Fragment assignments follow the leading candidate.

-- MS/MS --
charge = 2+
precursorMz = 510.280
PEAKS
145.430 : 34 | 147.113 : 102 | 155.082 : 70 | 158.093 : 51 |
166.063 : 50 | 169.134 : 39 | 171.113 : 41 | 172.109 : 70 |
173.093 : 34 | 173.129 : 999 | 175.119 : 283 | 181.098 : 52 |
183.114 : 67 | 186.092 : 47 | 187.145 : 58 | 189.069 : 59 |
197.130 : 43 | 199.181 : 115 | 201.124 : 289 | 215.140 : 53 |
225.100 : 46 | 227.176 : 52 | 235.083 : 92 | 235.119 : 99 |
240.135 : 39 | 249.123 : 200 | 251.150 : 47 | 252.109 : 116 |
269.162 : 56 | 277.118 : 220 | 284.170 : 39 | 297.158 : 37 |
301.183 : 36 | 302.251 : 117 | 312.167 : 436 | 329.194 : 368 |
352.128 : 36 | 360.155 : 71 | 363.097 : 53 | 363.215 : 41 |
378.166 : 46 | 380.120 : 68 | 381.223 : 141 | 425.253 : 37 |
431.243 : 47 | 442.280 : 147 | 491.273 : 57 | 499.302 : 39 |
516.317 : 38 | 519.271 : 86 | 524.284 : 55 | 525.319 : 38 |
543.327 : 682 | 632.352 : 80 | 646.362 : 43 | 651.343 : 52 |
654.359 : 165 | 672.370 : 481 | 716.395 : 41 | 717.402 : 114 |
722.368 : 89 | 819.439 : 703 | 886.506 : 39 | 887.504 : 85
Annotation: 175.119 = y1+ +R; 329.194 = y3+ +PG; 442.280 = y4+ +L; 543.327 = y5+ +T; 672.370 = y6+ +E; 819.439 = y7+ +F; 201.124 = b2+ +SL; 158.093 = y1-NH3+; 312.167 = y3-NH3+; 425.253 = y4-NH3+; 525.319 = y5-H2O+; 654.359 = y6-H2O+; 183.114 = b2-H2O+; 173.129 = a2+; 155.082 = int(PG); 187.145 = int(TL-CO); 197.130 = int(TL-H2O); 215.140 = int(TL); 249.123 = int(FE-CO); 277.118 = int(FE); 360.155 = int(FET-H2O); 378.166 = int(FET)
Call: SLFETLPGR
P(correct): 99%
Formula: C46H74N12O14 | Theoretical neutral mass: 1018.5447 Da | Explained intensity: 68% | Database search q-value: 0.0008 | Organism: Homo sapiens | Order not shown by the fragments: S1-L2, P7-G8

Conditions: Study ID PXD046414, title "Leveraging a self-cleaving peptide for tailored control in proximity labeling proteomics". Material from Homo sapiens was analysed. Sample conditions: material: cells; extract: streptavidin pull-down of biotinylated proteins. Enzyme: trypsin. The instrument used was Q Exactive HF. Processing: isotope clusters collapsed and converted to charge 1; other peaks left as measured.